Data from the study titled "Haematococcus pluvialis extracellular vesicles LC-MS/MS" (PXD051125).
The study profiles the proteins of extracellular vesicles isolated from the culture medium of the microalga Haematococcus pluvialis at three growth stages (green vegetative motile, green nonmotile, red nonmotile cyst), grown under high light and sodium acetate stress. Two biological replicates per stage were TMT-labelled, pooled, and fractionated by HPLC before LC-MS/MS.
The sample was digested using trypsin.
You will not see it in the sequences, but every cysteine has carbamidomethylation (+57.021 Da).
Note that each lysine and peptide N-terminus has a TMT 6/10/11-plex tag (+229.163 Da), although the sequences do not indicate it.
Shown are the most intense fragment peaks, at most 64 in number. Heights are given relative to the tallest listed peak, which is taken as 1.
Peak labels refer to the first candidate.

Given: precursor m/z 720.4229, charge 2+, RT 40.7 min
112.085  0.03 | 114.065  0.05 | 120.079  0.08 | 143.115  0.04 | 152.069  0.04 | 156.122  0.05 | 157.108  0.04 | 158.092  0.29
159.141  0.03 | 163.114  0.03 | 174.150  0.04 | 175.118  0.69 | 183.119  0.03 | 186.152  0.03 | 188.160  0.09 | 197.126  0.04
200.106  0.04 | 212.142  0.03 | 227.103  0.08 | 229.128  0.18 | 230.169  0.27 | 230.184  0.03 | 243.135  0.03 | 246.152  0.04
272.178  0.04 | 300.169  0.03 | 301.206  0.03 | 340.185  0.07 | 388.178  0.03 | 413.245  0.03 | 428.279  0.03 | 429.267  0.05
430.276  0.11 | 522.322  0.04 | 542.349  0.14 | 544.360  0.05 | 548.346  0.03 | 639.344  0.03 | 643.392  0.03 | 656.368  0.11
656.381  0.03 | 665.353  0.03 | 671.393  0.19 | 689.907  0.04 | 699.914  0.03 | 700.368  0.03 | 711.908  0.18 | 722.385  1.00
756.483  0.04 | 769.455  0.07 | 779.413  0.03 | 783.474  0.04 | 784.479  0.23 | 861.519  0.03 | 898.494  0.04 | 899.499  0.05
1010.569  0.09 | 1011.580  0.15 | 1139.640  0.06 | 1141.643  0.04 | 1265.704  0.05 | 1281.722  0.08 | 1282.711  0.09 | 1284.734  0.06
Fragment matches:
175.118	y1
158.092	y1-NH3
230.169	cleaved tag
784.479	b5
671.393	b4
229.128	y2-NH3
711.908	precursor-NH3++
1011.580	y9
542.349	b3
430.276	y4
656.368	y6
1010.569	b7
227.103	int PE
769.455	y7
340.185	int ELP
1139.640	y10
429.267	b2
246.152	y2
898.494	y8
157.108	y1-H2O
756.483	a5
112.085	immonium R-NH3
243.135	int IE
301.206	b1
300.169	y3-NH3
639.344	y6-NH3
413.245	y4-NH3
643.392	a4
Suggested sequence: AQIELPELAAR
Reliability: almost certain
Alternative assignments: none close
Matched intensity: 57% | Backbone bonds with an ion: 8 of 10 | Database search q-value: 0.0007 | Neutral mass: 1438.831 Da